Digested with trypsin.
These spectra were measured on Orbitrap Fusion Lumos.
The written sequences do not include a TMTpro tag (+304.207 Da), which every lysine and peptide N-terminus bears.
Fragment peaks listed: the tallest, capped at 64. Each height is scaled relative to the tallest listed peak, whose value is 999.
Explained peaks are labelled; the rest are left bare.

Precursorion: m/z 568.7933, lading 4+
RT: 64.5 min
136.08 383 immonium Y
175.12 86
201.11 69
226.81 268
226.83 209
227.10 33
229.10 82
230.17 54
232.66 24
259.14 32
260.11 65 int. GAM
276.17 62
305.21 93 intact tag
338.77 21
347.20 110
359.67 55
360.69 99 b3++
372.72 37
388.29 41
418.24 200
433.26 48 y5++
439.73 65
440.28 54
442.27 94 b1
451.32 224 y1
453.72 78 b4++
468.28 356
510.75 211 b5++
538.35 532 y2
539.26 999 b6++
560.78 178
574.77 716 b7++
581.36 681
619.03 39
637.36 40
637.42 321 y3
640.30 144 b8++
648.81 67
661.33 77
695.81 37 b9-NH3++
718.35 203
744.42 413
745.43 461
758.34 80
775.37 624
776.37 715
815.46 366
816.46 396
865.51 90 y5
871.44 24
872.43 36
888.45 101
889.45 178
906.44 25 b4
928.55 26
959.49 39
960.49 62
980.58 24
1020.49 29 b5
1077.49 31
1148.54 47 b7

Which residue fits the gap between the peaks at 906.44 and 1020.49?
The separation is 114.05, consistent with asparagine (N) at residue mass 114.04.

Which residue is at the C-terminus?
Residue: lysine (K).

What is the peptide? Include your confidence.
HYDWNGAMQPMVSK
Assignment confidence: 0.99
Runners-up: none
Likely co-fragmented peptide: YIYALGGNEAATR, 3+, precursor 568.31. Ions: 175.12 is y1, 276.17 is y2, 347.20 is y3, 418.24 is y4, 581.36 is b2, 661.33 is y6, 718.35 is y7, 744.42 is b3, 775.37 is y8, 815.46 is b4, 888.45 is y9, 928.55 is b5, 959.49 is y10